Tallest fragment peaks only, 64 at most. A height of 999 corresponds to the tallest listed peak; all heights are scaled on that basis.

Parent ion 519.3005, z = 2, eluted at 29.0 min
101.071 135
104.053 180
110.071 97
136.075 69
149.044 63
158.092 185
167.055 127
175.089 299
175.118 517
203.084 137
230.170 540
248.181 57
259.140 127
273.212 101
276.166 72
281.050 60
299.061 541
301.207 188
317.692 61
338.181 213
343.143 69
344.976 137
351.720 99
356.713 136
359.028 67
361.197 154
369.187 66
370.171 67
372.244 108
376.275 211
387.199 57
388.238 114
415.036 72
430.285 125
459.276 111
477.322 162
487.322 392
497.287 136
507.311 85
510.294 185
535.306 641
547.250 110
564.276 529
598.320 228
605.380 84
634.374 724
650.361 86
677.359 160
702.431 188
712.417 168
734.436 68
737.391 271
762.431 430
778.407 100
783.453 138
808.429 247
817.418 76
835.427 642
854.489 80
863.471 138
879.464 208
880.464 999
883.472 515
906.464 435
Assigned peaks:
Q immonium 101.071
y1-NH3+ 158.092
y1+ 175.118
cleaved tag 230.170
y2-NH3+ 259.140
a1+ 273.212
y2+ 276.166
b1+ 301.207
y3-NH3+ 387.199
b2+ 388.238
a3+ 507.311
precursor-H2O++ 510.294
b3+ 535.306
b4+ 634.374
y5+ 650.361
a5+ 734.436
y6+ 737.391
b5+ 762.431
Possible identities:
1. (tmt)-ASFVQTR [99%]
Calculated monoisotopic mass: 1036.5868 Da | Precursor error: -0.4 ppm | Bonds covered: 6 of 6 | Source protein: Phosphatidylinositol-3-phosphatase SAC1 (SACM1L, A0ABI8ALI2) | Position in protein: 251-257 | Neutral mass: 1036.586 Da

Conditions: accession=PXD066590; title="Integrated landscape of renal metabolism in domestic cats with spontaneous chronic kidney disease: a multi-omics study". organism=Felis catus. The sample: material: kidney cortex. Proteins were proteolysed with trypsin. Mass spectrometer used: Orbitrap Fusion Lumos.